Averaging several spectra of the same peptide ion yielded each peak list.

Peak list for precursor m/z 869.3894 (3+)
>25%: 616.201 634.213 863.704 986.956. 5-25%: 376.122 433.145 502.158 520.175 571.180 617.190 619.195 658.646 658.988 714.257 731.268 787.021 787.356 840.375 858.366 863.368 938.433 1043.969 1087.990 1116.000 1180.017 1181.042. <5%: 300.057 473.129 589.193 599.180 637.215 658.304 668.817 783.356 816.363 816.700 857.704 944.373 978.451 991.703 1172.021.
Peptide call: C[Carbamidomethyl]SQGSNPPVDNNVRDEDYDVVAR (prob. 0.90)
Modifications: carbamidomethylation on C1; Chemical formula: C105H164N34O42S; Monoisotopic mass: 2605.1463 Da; Explained intensity: 77%; Bond coverage: 8 of 22; Stretches of unproven order: C1-S2, P8-V9, D10-N12, V13-R23
Fragment annotation: y17++ 986.956, b6 634.213, prec-NH3+++ 863.704, b6-H2O 616.201, y20++ 1116.000, y18++ 1043.969, b3 376.122, y16++ 938.433, b6-NH3 617.190, prec-H2O+++ 863.368, b5 520.175, y14++ 840.375, b5-H2O 502.158, b4 433.145, y21++ 1180.017, y21+++ 787.021, b7 731.268, y11++ 668.817, y17-NH3++ 978.451

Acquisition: The biological source of the sample is Zea mays. Ions fragmented via CID.